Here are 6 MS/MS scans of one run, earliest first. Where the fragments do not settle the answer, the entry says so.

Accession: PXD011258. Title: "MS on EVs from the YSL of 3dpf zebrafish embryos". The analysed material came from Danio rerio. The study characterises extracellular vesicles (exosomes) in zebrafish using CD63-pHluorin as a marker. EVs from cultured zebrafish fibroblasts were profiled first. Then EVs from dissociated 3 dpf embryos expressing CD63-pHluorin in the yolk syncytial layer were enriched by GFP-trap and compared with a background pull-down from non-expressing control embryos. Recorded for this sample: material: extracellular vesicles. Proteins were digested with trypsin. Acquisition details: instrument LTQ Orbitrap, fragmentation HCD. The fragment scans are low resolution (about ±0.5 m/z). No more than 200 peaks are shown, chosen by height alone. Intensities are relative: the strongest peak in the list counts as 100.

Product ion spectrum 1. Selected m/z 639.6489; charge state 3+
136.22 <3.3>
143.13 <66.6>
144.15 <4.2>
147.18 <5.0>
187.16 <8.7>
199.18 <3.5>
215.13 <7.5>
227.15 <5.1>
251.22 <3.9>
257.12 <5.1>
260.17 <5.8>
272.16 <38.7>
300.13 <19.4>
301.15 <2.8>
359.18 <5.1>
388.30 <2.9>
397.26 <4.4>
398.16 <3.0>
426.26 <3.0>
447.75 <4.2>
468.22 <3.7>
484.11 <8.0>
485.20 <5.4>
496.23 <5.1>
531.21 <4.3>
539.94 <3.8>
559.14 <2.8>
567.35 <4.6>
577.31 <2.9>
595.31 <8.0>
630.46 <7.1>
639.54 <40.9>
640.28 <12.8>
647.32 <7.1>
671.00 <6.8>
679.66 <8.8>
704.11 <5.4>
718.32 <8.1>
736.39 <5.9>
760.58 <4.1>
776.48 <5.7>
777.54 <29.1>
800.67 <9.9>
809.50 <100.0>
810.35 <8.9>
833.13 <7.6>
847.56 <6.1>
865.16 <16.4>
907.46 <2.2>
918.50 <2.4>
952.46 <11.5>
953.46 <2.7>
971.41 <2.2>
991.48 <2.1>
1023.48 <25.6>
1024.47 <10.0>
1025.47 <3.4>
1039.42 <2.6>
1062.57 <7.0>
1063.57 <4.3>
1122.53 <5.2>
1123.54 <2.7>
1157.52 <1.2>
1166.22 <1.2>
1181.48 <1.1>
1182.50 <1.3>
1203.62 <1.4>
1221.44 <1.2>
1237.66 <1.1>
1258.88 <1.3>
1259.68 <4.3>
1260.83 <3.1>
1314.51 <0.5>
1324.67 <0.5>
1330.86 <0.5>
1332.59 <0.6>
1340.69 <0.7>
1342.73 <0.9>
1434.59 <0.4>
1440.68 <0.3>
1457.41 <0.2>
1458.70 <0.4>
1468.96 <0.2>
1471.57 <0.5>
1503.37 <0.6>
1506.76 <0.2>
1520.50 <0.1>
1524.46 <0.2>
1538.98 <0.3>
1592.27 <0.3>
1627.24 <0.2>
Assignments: 147.18 = y1 +K | 260.17 = y2 +I | 484.11 = y4 +SH | 647.32 = y5 +Y | 718.32 = y6 +A | 952.46 = y8 +SF | 1023.48 = y9 +A | 1122.53 = y10 +V | 1259.68 = y11 +H | 630.46 = y11++ | 809.50 = y14++ +PNM[Oxidation] | 300.13 = b2 +[Carbamidomethyl]-IE | 447.75 = b7++ | 143.13 = a1 | 272.16 = a2 | 800.67 = y14-H2O++ or y14-NH3++ | 953.46 = y8 isotope | 1024.47 = y9 isotope | 1123.54 = y10 isotope | 1260.83 = y11 isotope
Best match: [Carbamidomethyl]-IEPNM[Oxidation]HVASFAYSHIK (tentative, 60%) or IE[Carbamidomethyl]PNM[Oxidation]HVASFAYSHIK (speculative, 10%) or something else (speculative, 30%)
Too few site-determining ions to place the modification firmly.
Neutral mass: 1915.925 Da

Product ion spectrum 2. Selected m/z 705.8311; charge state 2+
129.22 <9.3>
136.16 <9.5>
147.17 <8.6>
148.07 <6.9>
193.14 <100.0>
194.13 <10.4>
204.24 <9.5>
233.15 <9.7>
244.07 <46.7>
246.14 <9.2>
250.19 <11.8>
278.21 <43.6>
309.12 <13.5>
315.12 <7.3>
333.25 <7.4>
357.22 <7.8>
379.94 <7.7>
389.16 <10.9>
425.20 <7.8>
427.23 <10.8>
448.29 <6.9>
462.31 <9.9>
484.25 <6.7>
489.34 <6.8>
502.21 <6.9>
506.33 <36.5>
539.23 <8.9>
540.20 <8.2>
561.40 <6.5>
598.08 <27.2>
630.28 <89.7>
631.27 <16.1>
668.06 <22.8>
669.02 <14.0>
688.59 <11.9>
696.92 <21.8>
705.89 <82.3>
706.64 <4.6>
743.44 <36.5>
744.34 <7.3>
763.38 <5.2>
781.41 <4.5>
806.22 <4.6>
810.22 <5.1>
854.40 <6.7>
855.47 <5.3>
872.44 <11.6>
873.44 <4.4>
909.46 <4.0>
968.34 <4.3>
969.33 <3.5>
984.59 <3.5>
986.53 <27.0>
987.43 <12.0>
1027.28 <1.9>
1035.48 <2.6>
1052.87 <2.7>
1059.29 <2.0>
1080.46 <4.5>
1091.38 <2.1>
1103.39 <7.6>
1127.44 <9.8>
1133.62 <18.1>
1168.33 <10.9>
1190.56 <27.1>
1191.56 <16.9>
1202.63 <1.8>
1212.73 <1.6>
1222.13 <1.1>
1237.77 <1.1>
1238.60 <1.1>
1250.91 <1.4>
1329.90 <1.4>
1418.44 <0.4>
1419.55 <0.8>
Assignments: 147.17 = y1 +K | 204.24 = y2 +G | 333.25 = y3 +E | 462.31 = y4 +E | 630.28 = y6 +PA | 743.44 = y7 +L | 872.44 = y8 +E | 986.53 = y9 +N | 1133.62 = y10 +F | 1190.56 = y11 +G | 278.21 = b2 +[Carbamidomethyl]-YG | 425.20 = b3 +F | 539.23 = b4 +N | 781.41 = b6 +EL | 129.22 = y1-H2O | 315.12 = y3-H2O | 854.40 = y8-H2O | 763.38 = b6-H2O | 193.14 = a1 | 250.19 = a2 | 696.92 = p-H2O++ | 136.16 = imm(Y) | 631.27 = y6 isotope | 744.34 = y7 isotope | 873.44 = y8 isotope | 987.43 = y9 isotope | 1191.56 = y11 isotope
Best match: [Carbamidomethyl]-YGFNELPAEEGK (fair, 70%) or something else (speculative, 30%)
Neutral mass: 1409.648 Da

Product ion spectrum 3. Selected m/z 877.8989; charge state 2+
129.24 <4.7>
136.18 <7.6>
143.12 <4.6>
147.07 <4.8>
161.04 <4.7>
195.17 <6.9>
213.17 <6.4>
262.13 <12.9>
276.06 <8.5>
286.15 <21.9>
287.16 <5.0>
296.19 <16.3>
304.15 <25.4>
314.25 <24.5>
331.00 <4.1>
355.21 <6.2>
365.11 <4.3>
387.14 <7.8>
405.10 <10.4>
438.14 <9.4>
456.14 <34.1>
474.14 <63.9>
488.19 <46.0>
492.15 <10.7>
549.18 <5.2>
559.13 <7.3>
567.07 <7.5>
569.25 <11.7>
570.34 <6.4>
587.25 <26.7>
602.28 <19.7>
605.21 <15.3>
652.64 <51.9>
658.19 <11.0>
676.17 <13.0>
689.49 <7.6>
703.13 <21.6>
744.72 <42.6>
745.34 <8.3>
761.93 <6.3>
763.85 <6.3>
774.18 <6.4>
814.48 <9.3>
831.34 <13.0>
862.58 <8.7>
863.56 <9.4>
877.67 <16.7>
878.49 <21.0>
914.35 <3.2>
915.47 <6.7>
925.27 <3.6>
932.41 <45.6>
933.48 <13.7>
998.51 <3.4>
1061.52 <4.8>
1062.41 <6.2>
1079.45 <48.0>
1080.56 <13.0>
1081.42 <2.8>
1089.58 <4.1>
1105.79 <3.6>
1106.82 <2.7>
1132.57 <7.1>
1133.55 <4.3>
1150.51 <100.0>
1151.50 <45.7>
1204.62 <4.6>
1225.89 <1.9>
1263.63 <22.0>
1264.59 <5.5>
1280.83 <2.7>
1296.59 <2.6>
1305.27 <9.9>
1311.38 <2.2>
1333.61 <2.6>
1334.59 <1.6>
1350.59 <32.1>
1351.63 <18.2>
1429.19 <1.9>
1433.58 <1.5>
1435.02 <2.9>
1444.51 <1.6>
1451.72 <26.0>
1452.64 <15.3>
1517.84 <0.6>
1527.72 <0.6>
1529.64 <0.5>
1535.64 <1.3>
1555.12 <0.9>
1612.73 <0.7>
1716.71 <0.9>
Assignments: 147.07 = y1 +K | 262.13 = y2 +D | 488.19 = y4 +PE | 602.28 = y5 +N | 703.13 = y6 +T | 831.34 = y7 +Q | 932.41 = y8 +T | 1079.45 = y9 +F | 1150.51 = y10 +A | 1263.63 = y11 +I | 1350.59 = y12 +S | 1451.72 = y13 +T | 304.15 = b2 +[Acetyl]-TC[Carbamidomethyl] | 405.10 = b3 +T | 492.15 = b4 +S | 605.21 = b5 +I | 914.35 = y8-H2O | 915.47 = y8-NH3 | 1061.52 = y9-H2O | 1062.41 = y9-NH3 | 1132.57 = y10-H2O | 1333.61 = y12-NH3 | 1433.58 = y13-H2O | 286.15 = b2-H2O | 387.14 = b3-H2O | 474.14 = b4-H2O | 587.25 = b5-H2O | 658.19 = b6-H2O | 276.06 = a2 | 676.17 = b6 or y12++ | 933.48 = y8 isotope | 1080.56 = y9 isotope | 1151.50 = y10 isotope | 1264.59 = y11 isotope | 1334.59 = y12-NH3 isotope | 1351.63 = y12 isotope | 1452.64 = y13 isotope
Best match: [Acetyl]-TC[Carbamidomethyl]TSIAFTQTNPEDK (good, 85%) or something else (speculative, 15%)
Modified residues: acetylation on the N-terminus and carbamidomethylation on C2
Protein's organism: Danio rerio
Neutral mass: 1753.783 Da
Order not shown by the fragments: T1-C2, P12-E13

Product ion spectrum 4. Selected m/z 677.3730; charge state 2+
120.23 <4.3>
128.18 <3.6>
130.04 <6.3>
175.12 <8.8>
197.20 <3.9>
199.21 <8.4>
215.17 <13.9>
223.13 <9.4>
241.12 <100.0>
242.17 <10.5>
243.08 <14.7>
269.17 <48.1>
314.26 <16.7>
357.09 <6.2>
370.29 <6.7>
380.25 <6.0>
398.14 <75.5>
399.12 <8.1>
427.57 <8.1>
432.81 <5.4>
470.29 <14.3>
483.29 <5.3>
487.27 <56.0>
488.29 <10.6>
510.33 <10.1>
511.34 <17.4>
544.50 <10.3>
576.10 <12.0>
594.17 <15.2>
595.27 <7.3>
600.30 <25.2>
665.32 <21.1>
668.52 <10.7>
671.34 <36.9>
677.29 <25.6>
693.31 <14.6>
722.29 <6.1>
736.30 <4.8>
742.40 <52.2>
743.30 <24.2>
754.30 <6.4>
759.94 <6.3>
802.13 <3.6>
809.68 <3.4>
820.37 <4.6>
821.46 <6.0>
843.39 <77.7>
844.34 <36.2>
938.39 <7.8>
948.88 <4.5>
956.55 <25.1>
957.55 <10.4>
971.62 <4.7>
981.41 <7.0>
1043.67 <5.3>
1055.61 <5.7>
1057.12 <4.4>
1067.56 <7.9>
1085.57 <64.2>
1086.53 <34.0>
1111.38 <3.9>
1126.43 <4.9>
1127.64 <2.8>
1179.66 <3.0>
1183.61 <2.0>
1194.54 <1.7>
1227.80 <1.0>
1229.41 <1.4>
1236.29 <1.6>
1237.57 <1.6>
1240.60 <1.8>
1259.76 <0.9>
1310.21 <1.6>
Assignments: 175.12 = y1 +R | 487.27 = y4 +PSQ | 600.30 = y5 +L | 671.34 = y6 +A | 742.40 = y7 +A | 843.39 = y8 +T | 956.55 = y9 +L | 1085.57 = y10 +E | 269.17 = b2 +[Delta:H(2)C(2)]-EI | 398.14 = b3 +E | 511.34 = b4 +L | 754.30 = b7 +TAA | 1179.66 = b11 | 1067.56 = y10-H2O | 380.25 = b3-H2O | 594.17 = b5-H2O | 665.32 = b6-H2O | 736.30 = b7-H2O | 128.18 = a1 | 241.12 = a2 | 370.29 = a3 | 483.29 = a4 | 668.52 = p-H2O++ | 399.12 = b3 isotope | 488.29 = y4 isotope | 743.30 = y7 isotope | 844.34 = y8 isotope | 957.55 = y9 isotope | 1086.53 = y10 isotope
Best match: [Delta:H(2)C(2)]-EIELTAALPSQR (good, 85%) or something else (speculative, 15%)
Modified residues: an acetaldehyde adduct on the N-terminus
Neutral mass: 1352.731 Da
Order not shown by the fragments: E1-I2, P9-Q11

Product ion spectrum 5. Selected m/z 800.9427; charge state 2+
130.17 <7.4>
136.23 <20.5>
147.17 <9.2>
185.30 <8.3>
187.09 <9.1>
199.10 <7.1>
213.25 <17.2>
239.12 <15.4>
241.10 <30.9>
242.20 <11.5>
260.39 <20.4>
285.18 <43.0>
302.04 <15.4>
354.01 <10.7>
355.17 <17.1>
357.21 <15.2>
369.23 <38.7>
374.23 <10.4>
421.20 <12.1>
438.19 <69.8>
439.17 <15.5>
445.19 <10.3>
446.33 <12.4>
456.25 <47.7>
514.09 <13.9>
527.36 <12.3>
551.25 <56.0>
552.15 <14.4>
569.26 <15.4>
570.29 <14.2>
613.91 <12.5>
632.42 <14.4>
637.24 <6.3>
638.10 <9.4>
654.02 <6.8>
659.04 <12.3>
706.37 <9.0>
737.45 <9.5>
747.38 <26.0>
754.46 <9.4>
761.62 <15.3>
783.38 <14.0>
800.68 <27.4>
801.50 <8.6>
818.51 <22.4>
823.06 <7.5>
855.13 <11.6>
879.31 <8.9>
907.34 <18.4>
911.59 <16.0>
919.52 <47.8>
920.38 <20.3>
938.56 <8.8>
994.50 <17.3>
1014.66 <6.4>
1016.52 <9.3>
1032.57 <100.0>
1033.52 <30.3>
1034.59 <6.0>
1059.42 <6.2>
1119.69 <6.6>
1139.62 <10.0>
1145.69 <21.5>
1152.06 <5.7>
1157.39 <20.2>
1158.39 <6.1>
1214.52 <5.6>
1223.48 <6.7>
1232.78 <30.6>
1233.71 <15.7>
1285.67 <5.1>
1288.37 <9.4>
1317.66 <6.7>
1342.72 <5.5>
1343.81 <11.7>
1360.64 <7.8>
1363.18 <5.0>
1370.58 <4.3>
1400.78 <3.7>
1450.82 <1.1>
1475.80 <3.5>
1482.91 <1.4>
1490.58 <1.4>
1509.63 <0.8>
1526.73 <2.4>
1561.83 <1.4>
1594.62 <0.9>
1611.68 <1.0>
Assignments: 147.17 = y1 +K | 446.33 = y4 +SVL | 632.42 = y6 +SV | 761.62 = y7 +E | 818.51 = y8 +G | 919.52 = y9 +T | 1032.57 = y10 +L | 1145.69 = y11 +I | 1232.78 = y12 +S | 1475.80 = y14 +DQ | 241.10 = b2 +[Delta:H(2)C(2)]-VD | 369.23 = b3 +Q | 456.25 = b4 +S | 569.26 = b5 +I | 783.38 = b7 +LT | 130.17 = y1-NH3 | 527.36 = y5-H2O | 1014.66 = y10-H2O | 1342.72 = y13-H2O | 1343.81 = y13-NH3 | 438.19 = b4-H2O | 551.25 = b5-H2O | 213.25 = a2 | 552.15 = b5-H2O isotope | 920.38 = y9 isotope | 1033.52 = y10 isotope | 1233.71 = y12 isotope
Best match: [Delta:H(2)C(2)]-VDQSILTGESVSVLK (tentative, 45%) or [Delta:H(2)C(2)]-VDQSILTGESVSVIK (tentative, 45%)
Leucine and isoleucine cannot be told apart here.
Neutral mass: 1599.871 Da

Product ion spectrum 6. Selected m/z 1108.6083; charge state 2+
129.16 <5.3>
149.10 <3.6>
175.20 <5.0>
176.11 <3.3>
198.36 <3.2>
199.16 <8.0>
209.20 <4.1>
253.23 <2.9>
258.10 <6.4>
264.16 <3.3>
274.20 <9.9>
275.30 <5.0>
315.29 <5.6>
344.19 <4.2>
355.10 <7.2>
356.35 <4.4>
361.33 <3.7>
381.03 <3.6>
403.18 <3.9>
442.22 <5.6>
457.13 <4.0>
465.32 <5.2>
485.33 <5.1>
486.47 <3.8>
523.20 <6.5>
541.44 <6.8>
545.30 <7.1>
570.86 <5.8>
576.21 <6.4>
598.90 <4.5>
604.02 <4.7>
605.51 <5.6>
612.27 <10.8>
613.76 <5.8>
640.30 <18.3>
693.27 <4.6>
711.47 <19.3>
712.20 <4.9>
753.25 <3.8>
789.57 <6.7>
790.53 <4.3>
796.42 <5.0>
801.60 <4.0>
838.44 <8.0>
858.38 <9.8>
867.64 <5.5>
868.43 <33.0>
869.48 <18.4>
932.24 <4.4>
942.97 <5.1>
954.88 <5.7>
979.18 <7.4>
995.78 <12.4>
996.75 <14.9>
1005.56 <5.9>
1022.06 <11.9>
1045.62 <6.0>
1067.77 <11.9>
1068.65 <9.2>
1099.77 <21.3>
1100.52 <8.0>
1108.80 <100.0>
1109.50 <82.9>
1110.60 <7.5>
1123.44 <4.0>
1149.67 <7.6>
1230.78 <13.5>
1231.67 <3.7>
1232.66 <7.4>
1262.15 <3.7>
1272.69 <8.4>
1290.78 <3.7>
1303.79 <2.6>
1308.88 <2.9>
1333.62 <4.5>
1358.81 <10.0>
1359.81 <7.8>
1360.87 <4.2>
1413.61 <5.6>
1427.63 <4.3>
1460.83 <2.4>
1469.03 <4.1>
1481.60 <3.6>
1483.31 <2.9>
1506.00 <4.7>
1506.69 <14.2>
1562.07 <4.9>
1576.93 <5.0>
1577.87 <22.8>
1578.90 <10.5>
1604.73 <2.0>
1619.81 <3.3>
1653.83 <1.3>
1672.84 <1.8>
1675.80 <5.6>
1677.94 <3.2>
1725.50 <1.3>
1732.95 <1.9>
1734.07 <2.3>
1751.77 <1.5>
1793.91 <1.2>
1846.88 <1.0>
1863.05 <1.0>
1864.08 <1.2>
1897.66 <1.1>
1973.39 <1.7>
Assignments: 175.20 = y1 +R | 274.20 = y2 +V | 403.18 = y3 +E | 545.30 = y5 +AA | 868.43 = y8 +PLL | 996.75 = y9 +K | 1067.77 = y10 +A | 1230.78 = y11 +Y | 1358.81 = y12 +Q | 1506.00 = y13 +F | 1576.93 = y14 +A | 1675.80 = y15 +V | 838.44 = y15++ | 1732.95 = y16 +G | 995.78 = y18++ +QE | 355.10 = b3 +[Acetyl]-ALQ | 541.44 = b5 +EG | 640.30 = b6 +V | 711.47 = b7 +A | 858.38 = b8 +F | 1149.67 = b10 +QY | 209.20 = b2-H2O | 523.20 = b5-H2O | 693.27 = b7-H2O | 1427.63 = b13-H2O | 1653.83 = b15-H2O | 199.16 = a2 | 612.27 = a6 | 1099.77 = p-H2O++ | 869.48 = y8 isotope | 1068.65 = y10 isotope | 1231.67 = y11 isotope | 1359.81 = y12 isotope | 1734.07 = y16 isotope
Best match: [Acetyl]-ALQEGVAFQYAKPLLAAEVR (good, 85%) or something else (speculative, 15%)
Modified residues: acetylation on the N-terminus
Neutral mass: 2215.202 Da
Order not shown by the fragments: A1-L2, P13-L15